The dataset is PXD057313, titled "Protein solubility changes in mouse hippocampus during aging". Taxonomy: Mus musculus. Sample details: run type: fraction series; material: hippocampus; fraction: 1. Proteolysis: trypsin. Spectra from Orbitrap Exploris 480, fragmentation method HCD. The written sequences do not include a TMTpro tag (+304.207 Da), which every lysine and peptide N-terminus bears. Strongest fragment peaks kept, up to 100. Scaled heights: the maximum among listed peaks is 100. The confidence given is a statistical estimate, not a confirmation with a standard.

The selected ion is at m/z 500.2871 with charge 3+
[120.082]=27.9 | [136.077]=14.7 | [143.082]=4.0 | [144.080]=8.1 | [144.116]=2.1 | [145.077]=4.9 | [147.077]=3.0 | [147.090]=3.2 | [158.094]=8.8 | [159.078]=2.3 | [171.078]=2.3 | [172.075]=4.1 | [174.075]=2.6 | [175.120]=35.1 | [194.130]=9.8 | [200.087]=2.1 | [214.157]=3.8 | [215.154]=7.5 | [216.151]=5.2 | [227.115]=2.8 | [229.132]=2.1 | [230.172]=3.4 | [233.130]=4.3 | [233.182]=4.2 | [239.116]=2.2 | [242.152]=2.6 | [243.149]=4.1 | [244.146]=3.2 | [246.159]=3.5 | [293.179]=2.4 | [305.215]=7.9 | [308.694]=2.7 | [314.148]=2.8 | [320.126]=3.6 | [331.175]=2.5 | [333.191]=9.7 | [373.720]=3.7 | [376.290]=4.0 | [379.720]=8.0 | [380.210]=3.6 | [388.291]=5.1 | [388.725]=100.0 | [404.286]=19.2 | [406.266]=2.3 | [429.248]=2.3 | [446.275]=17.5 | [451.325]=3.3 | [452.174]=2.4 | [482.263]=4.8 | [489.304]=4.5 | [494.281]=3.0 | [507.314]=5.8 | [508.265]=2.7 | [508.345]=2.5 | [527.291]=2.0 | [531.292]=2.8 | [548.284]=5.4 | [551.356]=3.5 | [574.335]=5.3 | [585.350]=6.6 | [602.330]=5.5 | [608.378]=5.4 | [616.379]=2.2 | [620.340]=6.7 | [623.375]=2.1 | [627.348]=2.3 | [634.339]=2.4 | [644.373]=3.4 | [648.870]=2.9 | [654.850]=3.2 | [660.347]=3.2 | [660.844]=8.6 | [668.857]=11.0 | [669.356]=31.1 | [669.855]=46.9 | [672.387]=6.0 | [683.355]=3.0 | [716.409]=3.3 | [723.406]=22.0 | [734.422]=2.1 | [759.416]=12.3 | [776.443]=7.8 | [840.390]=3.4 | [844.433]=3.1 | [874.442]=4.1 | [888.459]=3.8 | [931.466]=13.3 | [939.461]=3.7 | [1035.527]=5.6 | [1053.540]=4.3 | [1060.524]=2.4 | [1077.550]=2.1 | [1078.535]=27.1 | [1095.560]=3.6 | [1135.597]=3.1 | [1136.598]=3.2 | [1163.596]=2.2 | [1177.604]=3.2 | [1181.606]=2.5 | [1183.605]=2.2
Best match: VFGDSSRLSAR
P(correct): 99%
Other candidates: nothing close
Modified residues: only the fixed ones | Cleavages seen: 8 of 10 | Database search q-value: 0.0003 | From protein: Alpha-internexin (Ina, P46660) | Position in protein: 18-28 | Taxon: Mus musculus | Measured neutral mass: 1497.839 Da | Residues whose order the peaks leave open: S5-R7
Ions assigned:
175.12,y1 +R
246.16,y2 +A
333.19,y3 +S
446.28,y4 +L
776.44,y7 +SSR
388.73,y7++
1095.56,y10 +FGD
548.28,y10++
404.29,b1 +V
551.36,b2 +F
608.38,b3 +G
723.41,b4 +D
527.29,b7++ +SSR
627.35,b9++ +LS
158.09,y1-NH3
229.13,y2-NH3
429.25,y4-NH3
585.35,y5-NH3
293.18,y5-NH3++
672.39,y6-NH3
759.42,y7-NH3
379.72,y7-H2O++
380.21,y7-NH3++
874.44,y8-NH3
931.47,y9-NH3
1077.55,y10-H2O
1078.54,y10-NH3
376.29,a1
494.28,precursor-H2O+++
159.08,int. SA
320.13,int. FGD
331.18,int. SSR
120.08,F immonium
305.22,intact tag